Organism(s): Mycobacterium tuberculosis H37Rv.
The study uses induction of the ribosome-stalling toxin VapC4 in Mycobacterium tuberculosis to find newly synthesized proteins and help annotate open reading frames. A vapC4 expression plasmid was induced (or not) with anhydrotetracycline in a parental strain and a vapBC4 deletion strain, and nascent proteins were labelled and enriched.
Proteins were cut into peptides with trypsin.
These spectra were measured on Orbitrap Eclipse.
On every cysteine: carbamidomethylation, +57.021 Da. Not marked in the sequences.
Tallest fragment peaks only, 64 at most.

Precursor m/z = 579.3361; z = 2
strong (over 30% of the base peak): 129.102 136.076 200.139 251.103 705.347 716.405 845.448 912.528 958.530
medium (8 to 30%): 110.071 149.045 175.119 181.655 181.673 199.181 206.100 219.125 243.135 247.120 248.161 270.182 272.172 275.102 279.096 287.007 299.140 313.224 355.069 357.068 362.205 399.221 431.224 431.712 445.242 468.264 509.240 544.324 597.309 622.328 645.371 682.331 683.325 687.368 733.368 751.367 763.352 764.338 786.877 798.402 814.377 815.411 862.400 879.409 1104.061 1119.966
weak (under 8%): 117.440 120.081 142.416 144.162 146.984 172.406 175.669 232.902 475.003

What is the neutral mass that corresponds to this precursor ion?
The value is 1156.658 Da, the product of (m/z − 1.00728) and 2.

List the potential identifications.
{"AKIEATIANAR": "99%"}

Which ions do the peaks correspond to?
| m/z | ion |
|---|---|
| 175.12 | y1 |
| 200.14 | b2 |
| 313.22 | b3 |
| 544.32 | y5 |
| 645.37 | y6 |
| 716.41 | y7 |
| 845.45 | y8 |
| 958.53 | y9 |

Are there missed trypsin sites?
Missed cleavage count: 1; located after K2.

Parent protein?
Probable DNA-3-methyladenine glycosylase I TagA (Tag I) (3-methyladenine-DNA glycosylase I, constitutive) (DNA-3-methyladenine glycosidase I) (tagA, O05311), residues 100 to 110.

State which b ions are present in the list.
b2 and b3.

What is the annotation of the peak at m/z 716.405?
The peak at m/z 716.405 belongs to y7, i.e. the last 7 residues (ATIANAR), charge 1+.